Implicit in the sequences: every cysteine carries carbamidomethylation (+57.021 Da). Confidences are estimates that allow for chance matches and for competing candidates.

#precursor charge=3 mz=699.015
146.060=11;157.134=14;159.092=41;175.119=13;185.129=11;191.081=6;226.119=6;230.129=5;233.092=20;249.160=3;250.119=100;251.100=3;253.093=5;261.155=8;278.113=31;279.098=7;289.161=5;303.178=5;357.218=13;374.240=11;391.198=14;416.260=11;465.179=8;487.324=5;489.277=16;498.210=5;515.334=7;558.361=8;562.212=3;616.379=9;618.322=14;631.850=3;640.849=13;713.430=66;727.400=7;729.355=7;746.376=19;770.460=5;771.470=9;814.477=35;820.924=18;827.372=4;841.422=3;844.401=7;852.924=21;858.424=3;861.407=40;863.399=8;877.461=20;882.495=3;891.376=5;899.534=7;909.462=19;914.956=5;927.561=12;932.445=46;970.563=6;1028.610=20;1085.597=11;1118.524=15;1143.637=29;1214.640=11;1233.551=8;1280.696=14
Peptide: NYIGM(ox)GYHDTITPTVIQR
Match probability: 99%
Other contenders: -
Modified residues: oxidation on M5
Chemical formula: C92H143N25O29S
Matched intensity: 53%
Protein: Glycine dehydrogenase (decarboxylating) (gcvP, Q6MPZ6)
Taxon: Bdellovibrio bacteriovorus
Order not shown by the fragments: N1-Y2, G4-Y7
Peak identities:
175.119: y_1
303.178: y_2
416.260: y_3
515.334: y_4
616.379: y_5
713.430: y_6
357.218: y_6^2
814.477: y_7
927.561: y_8
1028.610: y_9
1143.637: y_10
1280.696: y_11
640.849: y_11^2
852.924: y_15^2
909.462: y_16^2
278.113: b_2
391.198: b_3
631.850: y_11-18^2
820.924: y_15-64^2
844.401: y_15-17^2
877.461: y_16-64^2
250.119: a_2
253.093: internal HD

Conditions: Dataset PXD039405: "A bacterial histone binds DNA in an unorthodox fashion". Sample conditions: organism: Bdellovibrio bacteriovorus; material: cells; extract: whole cell extract; method: Q Exactive, HCD, 120 min gradient. The digestion used trypsin. The experiment used HCD for fragmentation.